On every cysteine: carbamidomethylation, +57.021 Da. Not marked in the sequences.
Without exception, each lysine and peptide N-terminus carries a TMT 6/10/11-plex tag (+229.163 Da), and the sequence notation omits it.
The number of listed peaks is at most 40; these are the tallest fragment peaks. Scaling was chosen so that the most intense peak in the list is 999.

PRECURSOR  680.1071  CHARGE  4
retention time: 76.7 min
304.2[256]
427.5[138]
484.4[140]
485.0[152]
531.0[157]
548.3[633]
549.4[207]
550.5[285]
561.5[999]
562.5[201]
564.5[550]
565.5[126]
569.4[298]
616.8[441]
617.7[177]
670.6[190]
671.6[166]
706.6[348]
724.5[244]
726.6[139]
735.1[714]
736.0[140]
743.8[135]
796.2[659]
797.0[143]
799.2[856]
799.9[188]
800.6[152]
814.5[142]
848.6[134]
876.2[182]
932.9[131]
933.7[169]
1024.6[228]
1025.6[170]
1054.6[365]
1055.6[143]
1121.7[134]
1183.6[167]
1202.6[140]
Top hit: LLLHFNCPEDQPPIEHPYLR - 0.99
Modifications: only the fixed ones
Calculated monoisotopic mass: 2716.3998 Da
Precursor error: -0.2 ppm
Bonds covered: 11 of 19
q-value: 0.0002
Source protein: chorismate mutase (Synpcc7942_1915, Q31LX4)
Location: 93-112
Protein's organism: Synechococcus elongatus
Interpreted peaks: y4 = 548.3 | y6 = 814.5 | y8 = 1024.6 | y9 = 1121.7 | y9^2+ = 561.5 | y13^2+ = 796.2 | y13^3+ = 531.0 | y14^2+ = 876.2 | y15^2+ = 932.9 | b3 = 569.4 | b4 = 706.6 | b5^2+ = 427.5 | b6^2+ = 484.4 | b7^2+ = 564.5 | b10^2+ = 735.1 | b11^2+ = 799.2 | b19^3+ = 848.6 | y4 isotope = 549.4 | y8 isotope = 1025.6

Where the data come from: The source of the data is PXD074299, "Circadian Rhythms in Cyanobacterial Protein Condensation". The analysed material came from Synechococcus elongatus PCC 7942 = FACHB-805. Recorded for this sample: strain: PCC 7942; time: dawn; extract: soluble supernatant fraction. The proteins were cleaved with trypsin. The spectra come from Orbitrap Fusion Lumos, and fragmentation was by CID. Fragment tolerance: 0.5 m/z.